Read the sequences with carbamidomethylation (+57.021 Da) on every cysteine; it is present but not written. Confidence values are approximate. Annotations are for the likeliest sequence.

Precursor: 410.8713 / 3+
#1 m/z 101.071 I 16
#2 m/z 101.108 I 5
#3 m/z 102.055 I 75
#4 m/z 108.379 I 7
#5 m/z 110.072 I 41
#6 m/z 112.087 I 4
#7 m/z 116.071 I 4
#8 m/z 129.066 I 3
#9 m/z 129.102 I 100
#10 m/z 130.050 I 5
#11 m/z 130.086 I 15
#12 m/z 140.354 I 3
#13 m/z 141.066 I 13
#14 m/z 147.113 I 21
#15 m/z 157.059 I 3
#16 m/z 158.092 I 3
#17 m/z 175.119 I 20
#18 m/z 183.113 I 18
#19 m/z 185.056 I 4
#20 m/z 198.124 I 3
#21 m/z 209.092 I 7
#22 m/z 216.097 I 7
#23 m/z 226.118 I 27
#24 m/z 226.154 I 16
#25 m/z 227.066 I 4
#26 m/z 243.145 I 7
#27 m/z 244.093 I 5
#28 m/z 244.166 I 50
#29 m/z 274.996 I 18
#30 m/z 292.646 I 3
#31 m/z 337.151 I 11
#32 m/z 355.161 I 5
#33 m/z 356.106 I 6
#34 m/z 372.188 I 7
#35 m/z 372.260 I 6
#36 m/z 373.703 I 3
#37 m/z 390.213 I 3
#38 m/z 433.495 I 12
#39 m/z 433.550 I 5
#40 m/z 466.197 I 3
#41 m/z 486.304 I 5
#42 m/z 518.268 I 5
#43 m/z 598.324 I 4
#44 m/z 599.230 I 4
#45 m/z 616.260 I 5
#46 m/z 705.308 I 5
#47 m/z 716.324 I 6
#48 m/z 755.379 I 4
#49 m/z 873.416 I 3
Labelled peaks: 101.108 a1, 102.055 Imm-E, 129.102 y1-18, 130.086 y1-17, 147.113 y1, 226.118 b2-17, 226.154 y2-18, 243.145 b2, 244.166 y2, 355.161 b3-17, 372.188 b3, 372.260 y3, 486.304 y4, 598.324 y5-17, 599.230 b5-17, 616.260 b5
Best hit: KNEEDENKPK [99%]
Chemical formula: C50H83N15O21
Theoretical neutral mass: 1229.5888 Da
Mass error: +2.7 ppm
Matched intensity: 58%
Bonds covered: 7 of 9
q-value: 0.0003
Precursor neutral mass: 1229.592 Da
Stretches of unproven order: K1-N2, E4-D5

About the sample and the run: Sample source (organism): Mus musculus. Sample details: strain: C57BL/6J; material: hippocampus; time: 7 days after status epilepticus induction. Protease for the digest: trypsin. Spectrometer: Q Exactive.